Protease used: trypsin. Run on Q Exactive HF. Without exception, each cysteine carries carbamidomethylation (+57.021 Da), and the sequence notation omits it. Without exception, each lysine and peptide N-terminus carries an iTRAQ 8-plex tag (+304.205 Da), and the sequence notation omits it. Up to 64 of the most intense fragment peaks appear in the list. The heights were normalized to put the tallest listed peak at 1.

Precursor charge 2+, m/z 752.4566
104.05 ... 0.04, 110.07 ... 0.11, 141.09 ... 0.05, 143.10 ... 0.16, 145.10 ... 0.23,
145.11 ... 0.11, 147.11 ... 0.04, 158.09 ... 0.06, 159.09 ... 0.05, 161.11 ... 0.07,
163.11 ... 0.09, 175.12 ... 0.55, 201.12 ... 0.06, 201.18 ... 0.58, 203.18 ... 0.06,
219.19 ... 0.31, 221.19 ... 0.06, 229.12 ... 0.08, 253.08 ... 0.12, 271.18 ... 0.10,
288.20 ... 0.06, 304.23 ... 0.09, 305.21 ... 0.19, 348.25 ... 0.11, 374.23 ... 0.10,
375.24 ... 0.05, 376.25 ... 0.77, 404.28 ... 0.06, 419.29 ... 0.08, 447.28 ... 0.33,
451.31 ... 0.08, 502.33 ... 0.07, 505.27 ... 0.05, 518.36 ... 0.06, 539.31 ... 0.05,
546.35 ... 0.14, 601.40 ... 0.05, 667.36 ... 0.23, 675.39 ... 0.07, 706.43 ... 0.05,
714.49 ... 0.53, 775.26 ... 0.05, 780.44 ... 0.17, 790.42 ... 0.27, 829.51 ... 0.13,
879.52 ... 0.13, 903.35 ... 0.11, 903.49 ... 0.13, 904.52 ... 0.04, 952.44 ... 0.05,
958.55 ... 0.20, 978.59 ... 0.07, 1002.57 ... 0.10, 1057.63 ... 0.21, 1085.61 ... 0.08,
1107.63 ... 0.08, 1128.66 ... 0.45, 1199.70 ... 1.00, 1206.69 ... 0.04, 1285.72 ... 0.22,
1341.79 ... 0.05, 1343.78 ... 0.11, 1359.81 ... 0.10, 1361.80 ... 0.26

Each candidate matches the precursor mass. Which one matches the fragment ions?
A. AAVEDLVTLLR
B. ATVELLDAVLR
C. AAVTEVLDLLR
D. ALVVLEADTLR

Candidate A, AAVEDLVTLLR.

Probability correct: 0.99
Explained peaks: 158.09 (y1-NH3); 175.12 (y1); 201.12 (internal-VT); 229.12 (internal-VE); 271.18 (y2-NH3); 288.20 (y2); 348.25 (a1); 376.25 (b1); 419.29 (a2); 447.28 (b2); 502.33 (y4); 518.36 (a3); 546.35 (b3); 601.40 (y5); 675.39 (b4); 714.49 (y6); 790.42 (b5); 829.51 (y7); 903.49 (b6); 958.55 (y8); 1002.57 (b7); 1057.63 (y9); 1085.61 (b8-H2O); 1128.66 (y10)